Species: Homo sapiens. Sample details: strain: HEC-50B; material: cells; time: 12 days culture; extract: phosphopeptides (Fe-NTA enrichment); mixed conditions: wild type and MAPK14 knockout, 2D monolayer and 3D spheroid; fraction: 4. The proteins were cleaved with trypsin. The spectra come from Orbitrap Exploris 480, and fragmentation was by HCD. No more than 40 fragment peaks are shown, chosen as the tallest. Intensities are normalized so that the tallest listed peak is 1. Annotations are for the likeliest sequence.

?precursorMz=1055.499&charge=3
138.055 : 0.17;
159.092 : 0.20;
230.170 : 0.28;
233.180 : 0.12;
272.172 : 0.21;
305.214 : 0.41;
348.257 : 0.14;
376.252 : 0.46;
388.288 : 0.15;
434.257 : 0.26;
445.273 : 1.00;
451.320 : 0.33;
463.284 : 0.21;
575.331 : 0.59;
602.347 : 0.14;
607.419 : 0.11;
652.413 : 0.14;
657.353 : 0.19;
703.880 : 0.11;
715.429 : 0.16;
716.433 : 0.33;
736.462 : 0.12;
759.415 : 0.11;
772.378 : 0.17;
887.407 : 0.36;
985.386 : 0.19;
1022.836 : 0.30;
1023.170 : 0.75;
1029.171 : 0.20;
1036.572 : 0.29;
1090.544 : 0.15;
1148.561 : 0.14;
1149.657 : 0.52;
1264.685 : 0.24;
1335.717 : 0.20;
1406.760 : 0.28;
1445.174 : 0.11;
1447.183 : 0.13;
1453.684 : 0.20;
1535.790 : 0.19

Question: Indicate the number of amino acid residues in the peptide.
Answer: It contains 23 residues.

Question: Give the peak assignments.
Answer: y1 +K[TMTpro] at 451.32 | y2 +R at 607.42 | y3 +E at 736.46 | y6 +GNE at 1036.57 | y7 +L at 1149.66 | y7++ at 575.33 | y8 +D at 1264.69 | y9 +A at 1335.72 | y10 +A at 1406.76 | y10++ at 703.88 | y11 +E at 1535.79 | y17++ at 1090.54 | b1 +[TMTpro]-A at 376.25 | b6 at 985.39 | b2-H3PO4 at 445.27 | b4-H3PO4 at 657.35 | b5-H3PO4 at 772.38 | b6-H3PO4 at 887.41 | a1 at 348.26 | p-H3PO4+++ at 1022.84 | imm. W at 159.09 | tag ion at 305.21 | p-H3PO4+++ isotope at 1023.17

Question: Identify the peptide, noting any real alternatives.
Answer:
1. [TMTpro]-AS[Phospho]PDDDLGSSNWEAADLGNEERK[TMTpro] - very high, 99%